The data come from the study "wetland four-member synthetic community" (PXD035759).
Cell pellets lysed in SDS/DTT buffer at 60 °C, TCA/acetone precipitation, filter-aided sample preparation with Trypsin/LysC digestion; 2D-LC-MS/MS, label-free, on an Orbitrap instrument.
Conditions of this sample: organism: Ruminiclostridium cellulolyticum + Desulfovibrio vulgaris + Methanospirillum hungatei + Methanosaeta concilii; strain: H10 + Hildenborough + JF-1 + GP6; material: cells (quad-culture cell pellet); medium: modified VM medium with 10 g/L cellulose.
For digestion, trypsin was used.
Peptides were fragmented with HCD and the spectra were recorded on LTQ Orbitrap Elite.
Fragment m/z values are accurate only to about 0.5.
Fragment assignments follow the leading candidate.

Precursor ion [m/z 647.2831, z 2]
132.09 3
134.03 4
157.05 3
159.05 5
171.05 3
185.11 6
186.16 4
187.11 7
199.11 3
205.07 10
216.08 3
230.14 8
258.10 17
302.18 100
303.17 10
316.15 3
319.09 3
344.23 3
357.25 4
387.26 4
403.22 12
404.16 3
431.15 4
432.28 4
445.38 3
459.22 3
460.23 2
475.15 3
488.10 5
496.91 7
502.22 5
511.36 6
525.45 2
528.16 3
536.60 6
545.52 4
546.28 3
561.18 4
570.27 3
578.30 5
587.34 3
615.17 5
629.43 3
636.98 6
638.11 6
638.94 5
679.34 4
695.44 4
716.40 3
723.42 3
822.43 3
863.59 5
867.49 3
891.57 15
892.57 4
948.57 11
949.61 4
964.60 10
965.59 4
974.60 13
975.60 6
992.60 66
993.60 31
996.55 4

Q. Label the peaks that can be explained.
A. 134.03 [y1]; 205.07 [y2]; 319.09 [y3]; 578.30 [y6]; 679.34 [y7]; 258.10 [b2]; 387.26 [b3]; 502.22 [b4]; 716.40 [b6]; 187.11 [y2-H2O]; 302.18 [y3-NH3]; 403.22 [y4-NH3]; 459.22 [y5-H2O]; 230.14 [a2]; 587.34 [a5]; 159.05 [Imm-W]; 404.16 [y4-NH3 iso1]

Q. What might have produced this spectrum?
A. AWEDLTTGTNAD (0.99)

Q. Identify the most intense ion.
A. Peak m/z 302.18 -> y3-NH3: the last 3 residues (NAD), charge 1+ after loss of ammonia.

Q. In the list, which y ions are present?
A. y1, y2, y3, y6 and y7.

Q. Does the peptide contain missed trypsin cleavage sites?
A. No site was missed.